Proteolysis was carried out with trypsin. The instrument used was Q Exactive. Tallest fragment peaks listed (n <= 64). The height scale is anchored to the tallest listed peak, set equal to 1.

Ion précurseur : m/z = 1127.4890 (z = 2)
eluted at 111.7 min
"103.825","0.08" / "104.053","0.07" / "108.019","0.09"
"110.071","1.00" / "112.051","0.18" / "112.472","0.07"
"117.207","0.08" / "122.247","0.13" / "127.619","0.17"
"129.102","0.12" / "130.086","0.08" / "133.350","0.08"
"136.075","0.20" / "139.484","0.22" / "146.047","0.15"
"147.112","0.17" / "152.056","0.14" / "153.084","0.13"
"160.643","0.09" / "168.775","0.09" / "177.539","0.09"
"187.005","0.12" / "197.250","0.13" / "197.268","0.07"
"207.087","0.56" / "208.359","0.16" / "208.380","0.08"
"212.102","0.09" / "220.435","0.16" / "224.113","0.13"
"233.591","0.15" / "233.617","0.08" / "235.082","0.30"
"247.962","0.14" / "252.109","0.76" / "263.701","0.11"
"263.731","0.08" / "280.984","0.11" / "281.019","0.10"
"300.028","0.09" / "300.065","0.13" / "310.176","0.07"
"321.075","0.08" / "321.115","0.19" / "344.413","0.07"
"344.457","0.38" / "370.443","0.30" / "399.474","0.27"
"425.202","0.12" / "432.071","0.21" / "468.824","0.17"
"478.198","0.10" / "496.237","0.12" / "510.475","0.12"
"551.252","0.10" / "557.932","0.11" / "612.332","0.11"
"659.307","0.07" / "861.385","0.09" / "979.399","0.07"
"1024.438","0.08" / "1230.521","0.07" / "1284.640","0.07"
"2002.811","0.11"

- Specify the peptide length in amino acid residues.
  It contains 18 residues.

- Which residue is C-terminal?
  Lysine, K.

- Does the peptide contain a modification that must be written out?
  No modifications to list.

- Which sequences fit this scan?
  HNPEFTMMELYMAYADYK 0.99

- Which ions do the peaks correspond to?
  {"104.05": "immonium M", "110.07": "immonium H", "129.10": "y1-H2O", "130.09": "y1-NH3", "136.08": "immonium Y", "147.11": "y1", "224.11": "a2", "235.08": "b2-NH3", "252.11": "b2", "310.18": "y2", "425.20": "y3", "478.20": "b4", "496.24": "y4", "659.31": "y5", "861.39": "y7", "1024.44": "y8", "1230.52": "b10"}

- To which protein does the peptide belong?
  Lysine--tRNA ligase (lysS, Q8XD57, Escherichia coli), residues 271 to 288.

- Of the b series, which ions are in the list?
  b2, b4 and b10.

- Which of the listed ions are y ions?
  y1, y2, y3, y4, y5, y7 and y8.

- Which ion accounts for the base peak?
  m/z 110.071 is immonium H: the immonium ion of histidine.